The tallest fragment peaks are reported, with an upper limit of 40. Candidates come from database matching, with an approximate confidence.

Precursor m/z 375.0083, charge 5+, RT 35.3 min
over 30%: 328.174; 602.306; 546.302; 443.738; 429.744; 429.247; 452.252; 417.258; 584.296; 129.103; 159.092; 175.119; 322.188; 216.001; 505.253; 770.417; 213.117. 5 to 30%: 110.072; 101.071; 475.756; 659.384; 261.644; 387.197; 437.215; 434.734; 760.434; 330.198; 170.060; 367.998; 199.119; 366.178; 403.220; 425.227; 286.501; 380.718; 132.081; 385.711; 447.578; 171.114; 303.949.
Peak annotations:
175.119 y1+
417.258 y4+
546.302 y5+
659.384 y6+
330.198 y6++
760.434 y7+
380.718 y7++
429.247 y8++
286.501 y8+++
387.197 b6++
443.738 b7++
434.734 b7-H2O++
403.220 KHH internal
101.071 Q immonium
110.072 H immonium
159.092 W immonium
429.744 y8++ iso1
Potential peptides:
1. WKHHPSIQPTLEGGKR (secure)
Modified residues: none
Matched intensity: 43%
Bond coverage: 8 of 15
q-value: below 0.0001
Protein match: Electron transfer flavoprotein-ubiquinone oxidoreductase, mitochondrial (Etfdh, Q921G7)
Residues: 342-357
Species: Mus musculus
Measured neutral mass: 1870.005 Da
Probably co-isolated: NRGPPPSWGR, 3+, precursor 375.20. Ions: b3+ 328.174, b4+ 425.227, y4+ 505.253, y5+ 602.306

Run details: Sample source (organism): Mus musculus. Recorded for this sample: genotype: wild type; health: healthy. The proteins underwent trypsin digestion. Tandem mass spectra were obtained on Q Exactive HF-X by means of HCD fragmentation.